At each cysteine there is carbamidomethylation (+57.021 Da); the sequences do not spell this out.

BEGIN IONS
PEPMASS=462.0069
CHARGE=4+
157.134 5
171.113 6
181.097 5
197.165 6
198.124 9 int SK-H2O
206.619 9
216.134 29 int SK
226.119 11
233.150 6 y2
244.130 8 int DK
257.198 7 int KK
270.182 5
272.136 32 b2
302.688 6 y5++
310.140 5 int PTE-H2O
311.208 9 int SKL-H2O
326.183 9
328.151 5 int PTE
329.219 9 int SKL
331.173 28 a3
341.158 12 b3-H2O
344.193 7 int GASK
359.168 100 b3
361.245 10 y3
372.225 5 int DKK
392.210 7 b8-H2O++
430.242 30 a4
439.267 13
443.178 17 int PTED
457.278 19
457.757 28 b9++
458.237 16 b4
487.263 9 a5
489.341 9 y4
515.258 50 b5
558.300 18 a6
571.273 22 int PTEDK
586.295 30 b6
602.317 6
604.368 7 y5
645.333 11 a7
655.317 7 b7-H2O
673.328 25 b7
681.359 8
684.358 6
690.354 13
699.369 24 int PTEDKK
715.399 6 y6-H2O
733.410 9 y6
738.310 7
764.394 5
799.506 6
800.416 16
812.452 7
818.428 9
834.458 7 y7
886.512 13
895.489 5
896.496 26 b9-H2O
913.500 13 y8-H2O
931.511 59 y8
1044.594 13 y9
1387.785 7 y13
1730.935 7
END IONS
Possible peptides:
1. RDSVGASKLPTEDKKTL (99%)
Error: -1.0 ppm; Explained intensity: 79%; Bond coverage: 14 of 16; Source protein: Peptidase M20 dimerisation domain-containing protein (pes-9, O18000); Location: 288-304; Observed mass: 1843.998 Da; Order not shown by the fragments: R1-D2, T16-L17

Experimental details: Sampled organism(s): Caenorhabditis elegans. The proteins were cleaved with chymotrypsin.